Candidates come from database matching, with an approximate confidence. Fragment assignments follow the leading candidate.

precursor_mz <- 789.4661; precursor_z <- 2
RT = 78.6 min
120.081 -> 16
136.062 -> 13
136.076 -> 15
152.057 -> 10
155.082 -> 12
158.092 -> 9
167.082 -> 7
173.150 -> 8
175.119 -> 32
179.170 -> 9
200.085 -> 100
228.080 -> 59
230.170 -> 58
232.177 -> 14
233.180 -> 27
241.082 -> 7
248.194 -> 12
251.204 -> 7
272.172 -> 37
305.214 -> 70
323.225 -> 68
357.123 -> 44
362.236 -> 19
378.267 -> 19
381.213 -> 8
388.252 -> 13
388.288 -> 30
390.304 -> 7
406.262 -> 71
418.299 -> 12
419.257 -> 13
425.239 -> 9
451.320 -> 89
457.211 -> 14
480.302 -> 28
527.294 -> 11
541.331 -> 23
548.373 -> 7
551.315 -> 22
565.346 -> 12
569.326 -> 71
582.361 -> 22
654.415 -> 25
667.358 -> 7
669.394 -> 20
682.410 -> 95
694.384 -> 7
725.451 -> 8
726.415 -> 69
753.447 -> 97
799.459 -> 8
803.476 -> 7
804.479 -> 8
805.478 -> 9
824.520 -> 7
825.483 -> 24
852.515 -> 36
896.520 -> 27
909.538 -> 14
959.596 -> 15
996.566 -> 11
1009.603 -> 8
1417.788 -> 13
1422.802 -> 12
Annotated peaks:
| m/z | ion |
|---|---|
| 136.076 | Y immonium |
| 305.214 | tag ion |
| 378.267 | a1 |
| 406.262 | b1 |
| 451.320 | y1 |
| 541.331 | a2 |
| 551.315 | b2-18 |
| 569.326 | b2 |
| 582.361 | y2 |
| 654.415 | a3 |
| 669.394 | y3 |
| 682.410 | b3 |
| 725.451 | a4 |
| 726.415 | y4 |
| 753.447 | b4 |
| 824.520 | a5 |
| 825.483 | y5 |
| 852.515 | b5 |
| 896.520 | y6 |
| 909.538 | b6 |
| 996.566 | b7 |
| 1009.603 | y7 |
ID: [TMTpro]-TYLAVGSMK[TMTpro] - 0.99
PTMs: a TMTpro tag on the N-terminus and a TMTpro tag on K9; Monoisotopic mass: 1576.9144 Da; Error: +2.1 ppm; Intensity explained: 51%; From protein: Integrin alpha-4 (Itga4, Q00651); Residues: 654-662; Protein's organism: Mus musculus; Measured neutral mass: 1576.918 Da

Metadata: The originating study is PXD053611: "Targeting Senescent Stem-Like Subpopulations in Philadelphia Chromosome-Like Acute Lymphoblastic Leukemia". The sample was obtained from Mus musculus. The sample: run type: fraction series; material: leukemia cells from xenograft; health: CRLF2-rearranged Ph-like B-cell acute lymphoblastic leukemia; treatment: ruxolitinib in vivo; extract: TiO2 phosphopeptide enrichment; mixed channels: ruxolitinib 0, 3, 7, 28, 56 days in two xenograft models; fraction: 18. The protease here was trypsin. Spectra were acquired by HCD fragmentation; the instrument was Q Exactive HF.